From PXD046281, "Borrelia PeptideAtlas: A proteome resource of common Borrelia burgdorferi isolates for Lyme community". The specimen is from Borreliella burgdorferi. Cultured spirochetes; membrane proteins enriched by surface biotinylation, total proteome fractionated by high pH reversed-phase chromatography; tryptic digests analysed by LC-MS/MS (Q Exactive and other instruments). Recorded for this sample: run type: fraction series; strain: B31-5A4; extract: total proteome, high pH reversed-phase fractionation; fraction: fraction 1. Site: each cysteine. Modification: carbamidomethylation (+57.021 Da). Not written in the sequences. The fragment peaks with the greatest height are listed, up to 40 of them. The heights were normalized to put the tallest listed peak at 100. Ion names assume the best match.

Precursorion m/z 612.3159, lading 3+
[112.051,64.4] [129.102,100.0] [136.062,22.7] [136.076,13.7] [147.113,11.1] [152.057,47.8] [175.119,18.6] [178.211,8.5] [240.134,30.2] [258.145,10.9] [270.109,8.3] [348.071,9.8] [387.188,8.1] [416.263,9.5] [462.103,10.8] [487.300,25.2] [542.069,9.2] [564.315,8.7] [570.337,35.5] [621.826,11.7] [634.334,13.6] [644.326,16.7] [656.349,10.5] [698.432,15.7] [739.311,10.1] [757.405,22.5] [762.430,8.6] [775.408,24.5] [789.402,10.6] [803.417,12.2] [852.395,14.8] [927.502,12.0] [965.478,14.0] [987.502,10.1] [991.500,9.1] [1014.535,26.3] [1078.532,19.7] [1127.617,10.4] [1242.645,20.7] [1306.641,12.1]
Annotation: {"570.34": "y_5-CH4SO", "240.13": "b_2-H2O", "1014.54": "y_9-CH4SO", "487.30": "y_4", "757.41": "b_7", "1242.65": "y_11-CH4SO", "1078.53": "y_9", "175.12": "y_1", "644.33": "b_6", "698.43": "y_6-CH4SO", "634.33": "y_5", "1306.64": "y_11", "927.50": "y_8-CH4SO", "258.15": "b_2", "789.40": "y_14²⁺", "1127.62": "y_10-CH4SO", "416.26": "y_3", "991.50": "y_8", "762.43": "y_6", "387.19": "internal SAID"}
Likeliest peptide: KESAIDLSNDKM[Oxidation]ALQR
ID confidence: high
Monoisotopic mass: 1833.9255 Da
Explained intensity: 44%
Bond coverage: 10 of 15
Order not fixed by the main ion series: K1-E2, S3-I5, N9-D10, L14-Q15